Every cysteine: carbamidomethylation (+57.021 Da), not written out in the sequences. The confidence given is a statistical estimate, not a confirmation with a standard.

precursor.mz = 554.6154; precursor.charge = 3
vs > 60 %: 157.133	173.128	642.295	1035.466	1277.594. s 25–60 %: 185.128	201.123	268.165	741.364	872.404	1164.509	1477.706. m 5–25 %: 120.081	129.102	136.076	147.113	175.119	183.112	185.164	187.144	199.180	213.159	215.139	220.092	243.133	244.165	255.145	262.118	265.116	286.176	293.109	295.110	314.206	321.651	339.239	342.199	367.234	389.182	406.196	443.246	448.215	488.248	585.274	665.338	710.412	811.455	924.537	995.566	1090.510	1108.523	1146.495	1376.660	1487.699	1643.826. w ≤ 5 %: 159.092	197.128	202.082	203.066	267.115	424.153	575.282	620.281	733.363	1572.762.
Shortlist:
- ALTVLEYMVGHGSER [very strong, 99%]
Modifications: none; Chemical formula: C72H116N20O23S; Precursor mass error: +0.0 ppm; Intensity explained: 81%; Bonds covered: 11 of 14; Residues whose order the peaks leave open: A1-L2, G12-E14
Fragment matches: 1277.594 y11, 1035.466 y9, 157.133 a2, 173.128 int(TV-CO), 642.295 y6, 1164.509 y10, 741.364 y7, 872.404 y8, 185.128 b2, 201.123 int(TV), 1477.706 y13, 268.165 b3-H2O, 585.274 y5, 136.076 immonium Y, 1376.660 y12, 243.133 int(LE), 448.215 y4, 1146.495 y10-H2O, 406.196 int(LEY), 286.176 b3, 215.139 int(LT), 175.119 y1, 367.234 b4-H2O, 185.164 int(VL-CO), 187.144 int(LT-CO), 314.206 int(LTV), 213.159 int(VL), 183.112 int(TV-H2O), 321.651 y6 2+, 295.110 int(YM), 342.199 int(VLE), 443.246 int(TVLE), 197.128 int(LT-H2O), 267.115 int(YM-CO), 424.153 int(EYM)

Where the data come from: Organism(s): Arabidopsis thaliana. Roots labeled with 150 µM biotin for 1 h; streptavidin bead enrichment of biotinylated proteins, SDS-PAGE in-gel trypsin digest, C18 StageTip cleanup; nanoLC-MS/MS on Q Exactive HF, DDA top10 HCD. Sample conditions: strain: Col-0; material: root; treatment: biotin 150 µM, 1 h; extract: streptavidin pull-down of biotinylated proteins. The peptides come from proteins digested with trypsin. Source instrument: Q Exactive HF. Fragments with a clear isotope pattern were recalculated as singly charged ions.